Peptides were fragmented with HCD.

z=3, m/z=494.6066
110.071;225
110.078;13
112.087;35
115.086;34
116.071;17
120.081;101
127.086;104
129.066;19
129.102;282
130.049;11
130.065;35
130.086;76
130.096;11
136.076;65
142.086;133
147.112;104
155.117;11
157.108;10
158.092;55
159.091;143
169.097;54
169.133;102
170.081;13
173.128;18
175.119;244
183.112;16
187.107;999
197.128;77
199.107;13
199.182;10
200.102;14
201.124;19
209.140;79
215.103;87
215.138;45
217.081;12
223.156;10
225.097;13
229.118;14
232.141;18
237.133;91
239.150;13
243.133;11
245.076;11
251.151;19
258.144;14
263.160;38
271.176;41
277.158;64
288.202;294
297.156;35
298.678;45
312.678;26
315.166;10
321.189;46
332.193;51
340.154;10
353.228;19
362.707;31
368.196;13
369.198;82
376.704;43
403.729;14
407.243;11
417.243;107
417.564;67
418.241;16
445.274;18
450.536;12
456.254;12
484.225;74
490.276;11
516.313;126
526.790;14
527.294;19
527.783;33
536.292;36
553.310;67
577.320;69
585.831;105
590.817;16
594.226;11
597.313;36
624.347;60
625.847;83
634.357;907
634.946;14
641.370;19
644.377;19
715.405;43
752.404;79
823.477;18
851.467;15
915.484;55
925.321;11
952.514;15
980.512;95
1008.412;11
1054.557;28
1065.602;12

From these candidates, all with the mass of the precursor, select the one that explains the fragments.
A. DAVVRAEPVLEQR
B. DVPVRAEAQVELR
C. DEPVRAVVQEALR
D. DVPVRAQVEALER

Answer: B

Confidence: very strong
Fragment annotation: 187.11 = a2, 634.36 = y11 2+, 288.20 = y2, 175.12 = y1, 516.31 = y4, 417.24 = y3, 585.83 = y10 2+, 169.13 = internal-VP-CO, 215.10 = b2, 625.85 = y11-NH3 2+, 197.13 = internal-VP, 577.32 = y10-NH3 2+, 553.31 = internal-PVRAE, 624.35 = internal-PVRAEA, 158.09 = y1-NH3, 915.48 = y8, 215.14 = internal-EL-CO, 715.41 = y6, 271.18 = y2-NH3, 536.29 = y9 2+, 112.09 = immonium R-NH3, 527.78 = y9-NH3 2+, 1054.56 = y9-NH3, 644.38 = y5, 353.23 = internal-PVR, 201.12 = internal-VE-CO, 527.29 = y9-H2O 2+, 229.12 = internal-VE, 200.10 = internal-AQ, 456.25 = internal-VRAE, 243.13 = internal-EL, 157.11 = y1-H2O